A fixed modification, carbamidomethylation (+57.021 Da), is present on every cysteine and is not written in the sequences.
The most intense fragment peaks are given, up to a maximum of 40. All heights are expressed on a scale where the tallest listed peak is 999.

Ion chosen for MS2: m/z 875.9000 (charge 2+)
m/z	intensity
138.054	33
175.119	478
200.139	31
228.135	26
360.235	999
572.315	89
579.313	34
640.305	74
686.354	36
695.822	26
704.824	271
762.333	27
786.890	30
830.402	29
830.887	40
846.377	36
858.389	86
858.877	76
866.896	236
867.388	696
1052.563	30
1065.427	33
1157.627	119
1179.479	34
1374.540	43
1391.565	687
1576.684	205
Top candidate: NLDENYCRNPDGKR (very high, 99%)
Molecular formula: C70H111N25O26S | Monoisotopic mass: 1749.7853 Da | Precursor mass error: +0.1 ppm | Explained intensity: 89% | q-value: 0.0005 | Protein match: Plasminogen (PLG, P00747) | Order taken from the database: N1-L2, N5-R8, P10-D11, G12-K13
Interpreted peaks:
* 175.119 = y1
* 200.139 = a2
* 228.135 = b2
* 360.235 = y3
* 572.315 = y5
* 640.305 = y10^2
* 686.354 = y6
* 695.822 = y11-18^2
* 704.824 = y11^2
* 762.333 = y12^2
* 866.896 = precursor-18^2
* 867.388 = precursor-17^2
* 1065.427 = b8
* 1179.479 = b9
* 1374.540 = b11-17
* 1391.565 = b11
* 1576.684 = b13

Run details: The sample comes from Homo sapiens. Experimental condition: material: depleted plasma; time: baseline; treatment: none (pre-treatment); clinical group: axial spondyloarthritis, responder. Proteolytic enzyme: trypsin. Data were collected on Q Exactive HF.